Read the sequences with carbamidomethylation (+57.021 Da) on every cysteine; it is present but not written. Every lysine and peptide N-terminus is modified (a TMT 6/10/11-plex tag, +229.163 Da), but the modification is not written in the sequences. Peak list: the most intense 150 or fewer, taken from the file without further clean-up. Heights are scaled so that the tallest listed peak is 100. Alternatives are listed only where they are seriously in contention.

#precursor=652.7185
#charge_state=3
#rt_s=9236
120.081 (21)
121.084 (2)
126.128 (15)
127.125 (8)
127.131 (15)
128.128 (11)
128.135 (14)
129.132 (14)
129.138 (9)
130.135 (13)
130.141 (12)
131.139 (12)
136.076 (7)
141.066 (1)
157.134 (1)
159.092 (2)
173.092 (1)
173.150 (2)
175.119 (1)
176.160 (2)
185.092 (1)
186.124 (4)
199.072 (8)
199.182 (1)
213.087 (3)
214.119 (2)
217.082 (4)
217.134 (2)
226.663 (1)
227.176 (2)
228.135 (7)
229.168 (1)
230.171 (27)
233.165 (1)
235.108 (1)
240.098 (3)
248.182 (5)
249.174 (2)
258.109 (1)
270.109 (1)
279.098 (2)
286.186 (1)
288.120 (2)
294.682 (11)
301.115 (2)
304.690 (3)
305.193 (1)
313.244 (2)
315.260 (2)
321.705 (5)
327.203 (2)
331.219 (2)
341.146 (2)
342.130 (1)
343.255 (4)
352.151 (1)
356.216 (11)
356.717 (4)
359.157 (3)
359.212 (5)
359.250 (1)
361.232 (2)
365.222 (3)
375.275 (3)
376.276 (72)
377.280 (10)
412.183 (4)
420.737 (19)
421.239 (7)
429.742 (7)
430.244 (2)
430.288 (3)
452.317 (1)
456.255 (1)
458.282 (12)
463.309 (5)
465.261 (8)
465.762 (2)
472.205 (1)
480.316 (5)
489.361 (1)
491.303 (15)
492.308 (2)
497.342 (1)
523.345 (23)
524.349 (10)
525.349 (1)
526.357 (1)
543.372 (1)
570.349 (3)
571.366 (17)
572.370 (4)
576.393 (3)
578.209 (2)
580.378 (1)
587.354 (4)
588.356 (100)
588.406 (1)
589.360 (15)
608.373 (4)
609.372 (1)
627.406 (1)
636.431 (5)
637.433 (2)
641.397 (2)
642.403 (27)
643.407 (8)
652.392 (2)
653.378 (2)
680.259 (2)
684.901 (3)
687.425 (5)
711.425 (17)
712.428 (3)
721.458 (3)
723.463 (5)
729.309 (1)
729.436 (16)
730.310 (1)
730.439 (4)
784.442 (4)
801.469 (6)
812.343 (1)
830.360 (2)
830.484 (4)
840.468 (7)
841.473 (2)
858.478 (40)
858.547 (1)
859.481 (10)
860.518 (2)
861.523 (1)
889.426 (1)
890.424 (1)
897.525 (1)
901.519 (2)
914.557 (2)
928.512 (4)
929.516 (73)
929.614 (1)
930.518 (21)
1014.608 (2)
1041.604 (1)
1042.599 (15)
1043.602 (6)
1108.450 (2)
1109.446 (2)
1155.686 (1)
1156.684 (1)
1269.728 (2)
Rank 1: EVLASEAILNVPDK (99%)
Elemental formula: C82[13C]8H152N18[15N]2O27
Bond coverage: 13 of 13
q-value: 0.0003
Protein: CWF19-like protein 1 (CWF19L1, Q69YN2)
Protein positions: 492-505
Order not shown by the fragments: none
Annotated peaks: {"376.276": "y1 +K", "491.303": "y2 +D", "588.356": "y3 +P", "294.682": "y3 2+", "687.425": "y4 +V", "801.469": "y5 +N", "914.557": "y6 +L", "359.212": "b1 +E", "458.282": "b2 +V", "571.366": "b3 +L", "642.403": "b4 +A", "729.436": "b5 +S", "858.478": "b6 +E", "929.516": "b7 +A", "1042.599": "b8 +I", "1155.686": "b9 +L", "1269.728": "b10 +N", "359.250": "y1-NH3", "570.349": "y3-H2O", "784.442": "y5-NH3", "897.525": "y6-NH3", "711.425": "b5-H2O", "840.468": "b6-H2O", "331.219": "a1", "430.288": "a2", "543.372": "a3", "830.484": "a6", "901.519": "a7", "1014.608": "a8", "185.092": "int(PD-CO)", "186.124": "int(NV-CO)", "199.072": "int(SE-H2O)", "199.182": "int(IL-CO)", "213.087": "int(PD)", "214.119": "int(NV)", "217.082": "int(SE)", "227.176": "int(IL)", "228.135": "int(LN)", "270.109": "int(ASE-H2O)", "288.120": "int(ASE)", "327.203": "int(LNV)", "359.157": "int(ASEA)", "230.171": "cleaved tag", "126.128": "reporter", "127.125": "reporter", "127.131": "reporter", "128.128": "reporter", "128.135": "reporter", "129.132": "reporter", "129.138": "reporter", "130.135": "reporter", "130.141": "reporter", "131.139": "reporter", "377.280": "y1 M+1", "492.308": "y2 M+1", "572.370": "b3 M+1", "589.360": "y3 M+1", "643.407": "b4 M+1", "712.428": "b5-H2O M+1", "730.439": "b5 M+1", "841.473": "b6-H2O M+1", "859.481": "b6 M+1", "930.518": "b7 M+1", "1043.602": "b8 M+1", "1156.684": "b9 M+1"}

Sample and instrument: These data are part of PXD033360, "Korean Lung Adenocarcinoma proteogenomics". Species of origin: Homo sapiens. The protease here was trypsin. Instrument = Q Exactive; fragmentation = HCD.